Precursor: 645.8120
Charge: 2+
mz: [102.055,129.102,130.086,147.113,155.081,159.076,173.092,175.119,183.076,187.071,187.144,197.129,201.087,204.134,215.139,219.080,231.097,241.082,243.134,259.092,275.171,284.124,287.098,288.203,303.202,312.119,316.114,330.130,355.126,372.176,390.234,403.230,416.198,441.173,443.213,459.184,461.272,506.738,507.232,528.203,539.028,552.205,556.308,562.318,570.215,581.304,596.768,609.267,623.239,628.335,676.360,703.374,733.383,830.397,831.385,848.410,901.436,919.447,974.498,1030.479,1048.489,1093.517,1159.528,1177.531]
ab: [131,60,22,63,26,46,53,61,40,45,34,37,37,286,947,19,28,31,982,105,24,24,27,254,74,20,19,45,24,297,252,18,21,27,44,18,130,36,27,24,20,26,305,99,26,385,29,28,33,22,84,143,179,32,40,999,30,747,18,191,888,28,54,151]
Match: LEEAN[+0.9840]GNTASVGK 99%
Modified residues: deamidation on N5
Theoretical neutral mass: 1289.6099 Da
Mass error: -0.4 ppm
Share of listed intensity explained: 81%
Backbone bonds with an ion: 12 of 12
Peak labels:
147.113 → y1
204.134 → y2
303.202 → y3
390.234 → y4
461.272 → y5
562.318 → y6
676.360 → y7
733.383 → y8
848.410 → y9
919.447 → y10
1048.489 → y11
1177.531 → y12
243.134 → b2
372.176 → b3
443.213 → b4
129.102 → y1-H2O
130.086 → y1-NH3
830.397 → y9-H2O
831.385 → y9-NH3
416.198 → y9-NH3++
901.436 → y10-H2O
1030.479 → y11-H2O
1159.528 → y12-H2O
215.139 → a2
155.081 → TA-H2O internal
159.076 → AS internal
173.092 → TA internal
183.076 → EA-H2O internal
187.071 → AN[+0.9840] internal
201.087 → EA internal
231.097 → EE-CO internal
241.082 → EE-H2O internal
259.092 → EE internal
287.098 → N[+0.9840]GN internal
312.119 → EEA-H2O internal
316.114 → EAN[+0.9840] internal
330.130 → EEA internal
102.055 → E immonium

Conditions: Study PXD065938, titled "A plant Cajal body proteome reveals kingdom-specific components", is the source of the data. Source species: Nicotiana benthamiana. Sample details: material: leaf nuclear fractions and isolated Cajal bodies; extract: fluorescence-activated sorted nuclei and particles, crosslink reversed; method: label-free, Orbitrap Exploris 480, top20 HCD; pooled peak list. Enzymatic digestion was performed using trypsin. The software merged each recognised isotope cluster into one peak at charge 1.